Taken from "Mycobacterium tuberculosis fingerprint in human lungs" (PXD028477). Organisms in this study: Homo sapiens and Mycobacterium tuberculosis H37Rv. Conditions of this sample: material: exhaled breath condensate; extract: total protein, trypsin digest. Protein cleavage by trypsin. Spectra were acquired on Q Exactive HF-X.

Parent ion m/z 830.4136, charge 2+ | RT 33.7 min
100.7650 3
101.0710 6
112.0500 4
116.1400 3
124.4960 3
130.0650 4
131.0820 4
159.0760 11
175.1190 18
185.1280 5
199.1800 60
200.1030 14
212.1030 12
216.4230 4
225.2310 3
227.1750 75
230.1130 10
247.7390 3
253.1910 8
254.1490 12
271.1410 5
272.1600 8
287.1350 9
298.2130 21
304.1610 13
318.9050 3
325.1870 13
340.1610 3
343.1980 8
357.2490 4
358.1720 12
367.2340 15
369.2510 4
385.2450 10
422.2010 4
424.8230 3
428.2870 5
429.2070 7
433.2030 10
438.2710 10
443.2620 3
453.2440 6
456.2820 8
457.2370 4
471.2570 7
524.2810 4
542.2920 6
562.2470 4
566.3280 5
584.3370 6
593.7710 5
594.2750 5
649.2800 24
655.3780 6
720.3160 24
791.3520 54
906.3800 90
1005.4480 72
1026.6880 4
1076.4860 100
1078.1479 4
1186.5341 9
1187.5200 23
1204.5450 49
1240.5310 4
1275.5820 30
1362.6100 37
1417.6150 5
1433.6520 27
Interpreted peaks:
m/z 175.1190: y1+ +R
m/z 304.1610: y2+ +E
m/z 433.2030: y3+ +E
m/z 562.2470: y4+ +E
m/z 649.2800: y5+ +S
m/z 720.3160: y6+ +A
m/z 791.3520: y7+ +A
m/z 906.3800: y8+ +D
m/z 1005.4480: y9+ +V
m/z 1076.4860: y10+ +A
m/z 1204.5450: y11+ +Q
m/z 1275.5820: y12+ +A
m/z 1362.6100: y13+ +S
m/z 1433.6520: y14+ +A
m/z 227.1750: b2+ +LL
m/z 298.2130: b3+ +A
m/z 385.2450: b4+ +S
m/z 456.2820: b5+ +A
m/z 584.3370: b6+ +Q
m/z 655.3780: b7+ +A
m/z 287.1350: y2-NH3+
m/z 1186.5341: y11-H2O+
m/z 1187.5200: y11-NH3+
m/z 593.7710: y11-H2O++
m/z 367.2340: b4-H2O+
m/z 438.2710: b5-H2O+
m/z 566.3280: b6-H2O+
m/z 199.1800: a2+
m/z 357.2490: a4+
m/z 428.2870: a5+
m/z 131.0820: internal-AS-CO
m/z 159.0760: internal-AS
m/z 185.1280: internal-LA
m/z 200.1030: internal-AQ
m/z 212.1030: internal-ASA-H2O
m/z 230.1130: internal-ASA
m/z 254.1490: internal-LAS-H2O
m/z 271.1410: internal-AQA
m/z 272.1600: internal-LAS
m/z 343.1980: internal-LASA
m/z 358.1720: internal-ASAQ
m/z 101.0710: Imm-Q
m/z 594.2750: y11-H2O++ iso1
ID: LLASAQAVDAASEEER
Probability: 99%
Chemical formula: C68H114N20O28
Matched intensity: 89%
Bond coverage: 14 of 15
From protein: Uncharacterized protein Rv1318c (Rv1318c, P9WQ33)
Residues: 495-510
Species: Mycobacterium tuberculosis
Measured neutral mass: 1658.813 Da
Stretches of unproven order: none